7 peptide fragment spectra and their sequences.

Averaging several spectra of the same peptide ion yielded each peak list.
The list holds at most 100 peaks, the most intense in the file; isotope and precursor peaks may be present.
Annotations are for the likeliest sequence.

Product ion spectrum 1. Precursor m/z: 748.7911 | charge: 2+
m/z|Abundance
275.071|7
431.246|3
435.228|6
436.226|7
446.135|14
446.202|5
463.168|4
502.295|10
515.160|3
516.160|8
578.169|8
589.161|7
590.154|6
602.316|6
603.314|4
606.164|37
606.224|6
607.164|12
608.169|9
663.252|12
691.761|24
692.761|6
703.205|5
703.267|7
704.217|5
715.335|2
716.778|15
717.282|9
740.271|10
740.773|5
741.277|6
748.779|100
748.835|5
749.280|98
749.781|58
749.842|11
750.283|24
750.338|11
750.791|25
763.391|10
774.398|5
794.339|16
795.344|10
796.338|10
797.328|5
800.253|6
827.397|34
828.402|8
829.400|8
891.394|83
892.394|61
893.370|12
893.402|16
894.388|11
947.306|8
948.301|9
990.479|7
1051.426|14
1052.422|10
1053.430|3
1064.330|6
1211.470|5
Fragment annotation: 435.228 y3, 794.339 y6, 891.394 y7, 446.202 y7^2, 1051.426 y8, 1211.470 y9, 606.224 y9^2, 663.252 y11^2, 691.761 y12^2, 446.135 b6, 606.164 b7, 703.205 b8, 800.253 b9, 947.306 b10, 827.397 y7-64, 578.169 a7, 716.778 precursor-64^2, 740.271 precursor-17^2, 748.779 precursor^2, 275.071 int. GGC[+57.0215], 515.160 int. C[+57.0215]C[+57.0215]PP, 717.282 int. PPM[+15.9949]DLM[+15.9949], 607.164 b7 isotope, 608.169 b7 2nd isotope, 704.217 b8 isotope, 740.773 precursor-17^2 isotope, 741.277 precursor-17^2 2nd isotope, 749.280 precursor^2 isotope, 749.781 precursor^2 2nd isotope, 750.283 precursor^2 3rd isotope, 795.344 y6 isotope, 796.338 y6 2nd isotope, 828.402 y7-64 isotope, 829.400 y7-64 2nd isotope, 892.394 y7 isotope, 893.402 y7 2nd isotope, 948.301 b10 isotope, 1052.422 y8 isotope, 1053.430 y8 2nd isotope
Candidate: GGGGGC[+57.0215]C[+57.0215]PPM[+15.9949]DLM[+15.9949]R
P(correct): 99%
Molecular formula: C56H93N19O21S4
Theoretical neutral mass: 1495.5676 Da
Intensity explained: 81%

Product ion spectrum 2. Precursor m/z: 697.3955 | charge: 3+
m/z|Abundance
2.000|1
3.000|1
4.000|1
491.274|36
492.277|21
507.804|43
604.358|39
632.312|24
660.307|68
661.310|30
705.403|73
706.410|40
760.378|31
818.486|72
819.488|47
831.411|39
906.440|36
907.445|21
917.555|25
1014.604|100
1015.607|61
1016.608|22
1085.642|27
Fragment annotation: 491.274 y5, 604.358 y6, 705.403 y7, 818.486 y8, 917.555 y9, 1014.604 y10, 507.804 y10^2, 1085.642 y11, 906.440 b9, 760.378 b7-18, 492.277 y5 isotope, 706.410 y7 isotope, 819.488 y8 isotope, 907.445 b9 isotope, 1015.607 y10 isotope, 1016.608 y10 2nd isotope
Candidate: FVPMGVFGAVAPVLTLGSISK
P(correct): 90%
Molecular formula: C99H160N22O25S
Theoretical neutral mass: 2089.1646 Da
Intensity explained: 81%

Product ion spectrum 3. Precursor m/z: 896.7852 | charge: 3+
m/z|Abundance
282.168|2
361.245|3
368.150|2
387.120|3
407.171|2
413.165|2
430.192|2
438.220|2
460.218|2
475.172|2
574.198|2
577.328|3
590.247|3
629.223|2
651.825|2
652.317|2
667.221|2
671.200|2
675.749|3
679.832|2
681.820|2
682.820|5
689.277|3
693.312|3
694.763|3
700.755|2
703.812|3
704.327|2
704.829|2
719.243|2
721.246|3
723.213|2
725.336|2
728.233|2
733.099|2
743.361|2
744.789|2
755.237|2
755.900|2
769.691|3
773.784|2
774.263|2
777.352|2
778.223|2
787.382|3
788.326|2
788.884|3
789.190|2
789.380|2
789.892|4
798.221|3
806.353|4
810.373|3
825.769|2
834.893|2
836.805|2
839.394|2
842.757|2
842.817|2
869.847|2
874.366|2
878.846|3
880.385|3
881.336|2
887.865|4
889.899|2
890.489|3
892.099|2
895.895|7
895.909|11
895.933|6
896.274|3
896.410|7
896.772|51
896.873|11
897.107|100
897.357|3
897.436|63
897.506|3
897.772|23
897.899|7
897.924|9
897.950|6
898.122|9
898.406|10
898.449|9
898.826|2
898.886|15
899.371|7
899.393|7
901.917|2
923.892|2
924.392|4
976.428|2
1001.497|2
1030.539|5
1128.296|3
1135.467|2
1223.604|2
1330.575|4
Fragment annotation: 361.245 y3, 577.328 y11^2, 1030.539 y19^2, 629.223 b6, 590.247 b11^2, 703.812 b13^2, 923.892 b17^2, 387.120 b4-18, 896.772 precursor^3, 897.107 precursor^3 isotope, 897.436 precursor^3 2nd isotope, 897.772 precursor^3 3rd isotope, 924.392 b17^2 isotope
Candidate: GMSEHSTAIQHQVESSHSPLALTLK
P(correct): 90%
Molecular formula: C114H186N34O39S
Theoretical neutral mass: 2687.3337 Da
Intensity explained: 46%

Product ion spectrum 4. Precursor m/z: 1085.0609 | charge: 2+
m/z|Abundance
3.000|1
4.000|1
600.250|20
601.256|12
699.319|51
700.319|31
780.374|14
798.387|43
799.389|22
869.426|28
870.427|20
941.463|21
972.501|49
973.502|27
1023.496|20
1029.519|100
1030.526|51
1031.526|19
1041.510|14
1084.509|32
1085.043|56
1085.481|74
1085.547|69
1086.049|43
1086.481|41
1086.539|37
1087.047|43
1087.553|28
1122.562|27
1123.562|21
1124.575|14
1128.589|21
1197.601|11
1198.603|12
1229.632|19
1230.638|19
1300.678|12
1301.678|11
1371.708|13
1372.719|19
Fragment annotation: 972.501 y9, 1029.519 y10, 1128.589 y11, 1229.632 y12, 1300.678 y13, 1371.708 y14, 600.250 b7, 699.319 b8, 798.387 b9, 869.426 b10, 1041.510 b12, 1197.601 b14, 780.374 b9-18, 1023.496 b12-18, 1122.562 b13-18, 1085.043 precursor^2, 601.256 b7 isotope, 700.319 b8 isotope, 799.389 b9 isotope, 870.427 b10 isotope, 973.502 y9 isotope, 1030.526 y10 isotope, 1031.526 y10 2nd isotope, 1085.547 precursor^2 isotope, 1086.049 precursor^2 2nd isotope, 1086.539 precursor^2 3rd isotope, 1123.562 b13-18 isotope, 1124.575 b13-18 2nd isotope, 1198.603 b14 isotope, 1230.638 y12 isotope, 1301.678 y13 isotope, 1372.719 y14 isotope
Candidate: EAGAAAEVVAATVGPAQSAETLR
P(correct): 90%
Molecular formula: C91H153N27O34
Theoretical neutral mass: 2168.1073 Da
Intensity explained: 79%

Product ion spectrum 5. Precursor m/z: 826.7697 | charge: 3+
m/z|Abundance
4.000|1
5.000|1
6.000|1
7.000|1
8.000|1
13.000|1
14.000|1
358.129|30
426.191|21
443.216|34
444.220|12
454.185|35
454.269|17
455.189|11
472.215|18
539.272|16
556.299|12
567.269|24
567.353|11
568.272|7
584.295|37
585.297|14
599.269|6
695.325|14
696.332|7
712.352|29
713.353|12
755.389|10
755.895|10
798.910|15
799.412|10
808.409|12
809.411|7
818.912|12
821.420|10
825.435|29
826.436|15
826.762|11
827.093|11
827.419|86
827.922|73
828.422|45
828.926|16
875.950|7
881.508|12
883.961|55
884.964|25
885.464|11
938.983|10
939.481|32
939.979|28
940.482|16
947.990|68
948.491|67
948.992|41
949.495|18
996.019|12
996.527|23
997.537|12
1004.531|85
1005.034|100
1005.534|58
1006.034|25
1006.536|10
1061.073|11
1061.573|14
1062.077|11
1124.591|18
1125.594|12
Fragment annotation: 454.269 y4, 567.353 y5, 881.508 y8, 996.527 y9, 1124.591 y10, 755.389 y14^2, 798.910 y15^2, 883.961 y17^2, 947.990 y18^2, 1004.531 y19^2, 1061.073 y20^2, 358.129 b4, 584.295 b6, 712.352 b7, 818.912 y16-17^2, 938.983 y18-18^2, 939.481 y18-17^2, 996.019 y19-17^2, 454.185 b5-17, 567.269 b6-17, 695.325 b7-17, 808.409 b8-17, 556.299 a6, 826.762 precursor^3, 455.189 b5-17 isotope, 568.272 b6-17 isotope, 585.297 b6 isotope, 696.332 b7-17 isotope, 713.353 b7 isotope, 755.895 y14^2 isotope, 799.412 y15^2 isotope, 809.411 b8-17 isotope, 827.093 precursor^3 isotope, 939.979 y18-17^2 isotope, 940.482 y18-17^2 2nd isotope, 948.491 y18^2 isotope, 948.992 y18^2 2nd isotope, 949.495 y18^2 3rd isotope, 997.537 y9 isotope, 1005.034 y19^2 isotope, 1005.534 y19^2 2nd isotope, 1006.034 y19^2 3rd isotope, 1061.573 y20^2 isotope, 1062.077 y20^2 2nd isotope, 1125.594 y10 isotope
Candidate: GDANIIQIGSGTNIQDNSLIHVAK
P(correct): 90%
Molecular formula: C105H176N32O37
Theoretical neutral mass: 2477.2874 Da
Intensity explained: 72%

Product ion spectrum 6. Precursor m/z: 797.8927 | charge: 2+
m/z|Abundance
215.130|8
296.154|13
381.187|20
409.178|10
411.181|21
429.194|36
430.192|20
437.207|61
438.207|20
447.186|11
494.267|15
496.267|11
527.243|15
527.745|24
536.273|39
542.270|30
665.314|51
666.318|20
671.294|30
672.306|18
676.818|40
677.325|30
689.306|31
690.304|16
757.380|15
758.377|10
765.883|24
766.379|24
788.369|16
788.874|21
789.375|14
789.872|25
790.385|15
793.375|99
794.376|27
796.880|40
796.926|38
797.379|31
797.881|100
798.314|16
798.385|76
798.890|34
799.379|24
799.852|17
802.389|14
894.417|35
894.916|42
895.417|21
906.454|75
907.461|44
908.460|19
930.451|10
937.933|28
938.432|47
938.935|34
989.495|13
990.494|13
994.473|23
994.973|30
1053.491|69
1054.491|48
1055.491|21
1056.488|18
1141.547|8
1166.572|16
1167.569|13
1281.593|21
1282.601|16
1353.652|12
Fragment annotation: 437.207 y3, 536.273 y4, 665.314 y5, 793.375 y6, 906.454 y7, 1053.491 y8, 527.243 y8^2, 1166.572 y9, 1281.593 y10, 676.818 y11^2, 429.194 b4, 542.270 b5, 689.306 b6, 802.389 b7, 930.451 b8, 989.495 y8-64, 296.154 b3-18, 411.181 b4-18, 671.294 b6-18, 765.883 precursor-64^2, 788.874 precursor-18^2, 797.881 precursor^2, 447.186 int. ADIM[+15.9949], 430.192 b4 isotope, 438.207 y3 isotope, 666.318 y5 isotope, 672.306 b6-18 isotope, 677.325 y11^2 isotope, 690.304 b6 isotope, 766.379 precursor-64^2 isotope, 789.375 precursor-18^2 isotope, 789.872 precursor-18^2 2nd isotope, 790.385 precursor-18^2 3rd isotope, 794.376 y6 isotope, 798.385 precursor^2 isotope, 798.890 precursor^2 2nd isotope, 799.379 precursor^2 3rd isotope, 907.461 y7 isotope, 908.460 y7 2nd isotope, 990.494 y8-64 isotope, 1054.491 y8 isotope, 1055.491 y8 2nd isotope, 1056.488 y8 3rd isotope, 1167.569 y9 isotope, 1282.601 y10 isotope
Candidate: EIADIM[+15.9949]LQEVFDR
P(correct): 99%
Molecular formula: C69H111N17O24S
Theoretical neutral mass: 1593.7709 Da
Intensity explained: 72%

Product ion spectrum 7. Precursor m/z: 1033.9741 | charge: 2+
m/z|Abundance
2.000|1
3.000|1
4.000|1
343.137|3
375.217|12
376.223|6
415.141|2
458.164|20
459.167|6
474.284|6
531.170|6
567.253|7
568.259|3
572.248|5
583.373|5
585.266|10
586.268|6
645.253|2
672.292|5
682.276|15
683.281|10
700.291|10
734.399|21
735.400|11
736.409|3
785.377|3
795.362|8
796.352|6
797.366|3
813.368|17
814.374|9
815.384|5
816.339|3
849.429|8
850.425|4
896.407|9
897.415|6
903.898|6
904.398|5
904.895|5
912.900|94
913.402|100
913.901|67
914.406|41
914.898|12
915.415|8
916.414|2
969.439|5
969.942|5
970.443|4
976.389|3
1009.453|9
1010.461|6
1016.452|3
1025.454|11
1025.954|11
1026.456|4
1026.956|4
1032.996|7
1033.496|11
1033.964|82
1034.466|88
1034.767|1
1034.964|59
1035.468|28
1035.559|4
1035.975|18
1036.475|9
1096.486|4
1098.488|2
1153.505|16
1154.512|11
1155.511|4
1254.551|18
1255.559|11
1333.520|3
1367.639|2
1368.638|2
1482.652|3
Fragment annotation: 375.217 y3, 474.284 y4, 734.399 y6, 849.429 y7, 1009.453 y8, 1096.486 y9, 1153.505 y10, 1254.551 y11, 1367.639 y12, 1482.652 y13, 912.900 y16^2, 969.439 y17^2, 585.266 b5, 700.291 b6, 813.368 b7, 1333.520 b12, 903.898 y16-18^2, 567.253 b5-18, 682.276 b6-18, 795.362 b7-18, 796.352 b7-17, 896.407 b8-18, 672.292 a6, 785.377 a7, 1025.454 precursor-17^2, 1033.964 precursor^2, 343.137 int. PNM, 458.164 int. PNMD, 376.223 y3 isotope, 459.167 int. PNMD isotope, 568.259 b5-18 isotope, 586.268 b5 isotope, 683.281 b6-18 isotope, 735.400 y6 isotope, 736.409 y6 2nd isotope, 797.366 b7-17 isotope, 814.374 b7 isotope, 815.384 b7 2nd isotope, 850.425 y7 isotope, 897.415 b8-18 isotope, 904.398 y16-18^2 isotope, 904.895 y16-18^2 2nd isotope, 913.402 y16^2 isotope, 913.901 y16^2 2nd isotope, 914.406 y16^2 3rd isotope, 969.942 y17^2 isotope, 970.443 y17^2 2nd isotope, 1010.461 y8 isotope, 1025.954 precursor-17^2 isotope, 1026.456 precursor-17^2 2nd isotope, 1026.956 precursor-17^2 3rd isotope, 1034.466 precursor^2 isotope, 1034.964 precursor^2 2nd isotope, 1035.468 precursor^2 3rd isotope, 1154.512 y10 isotope, 1155.511 y10 2nd isotope, 1255.559 y11 isotope, 1368.638 y12 isotope
Candidate: ELPNMDITGSC[+57.0215]DPYVEVK
P(correct): 99%
Molecular formula: C88H139N21O32S2
Theoretical neutral mass: 2065.9336 Da
Intensity explained: 90%

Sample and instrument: Sample source (organism): Zea mays. Frag. method: CID.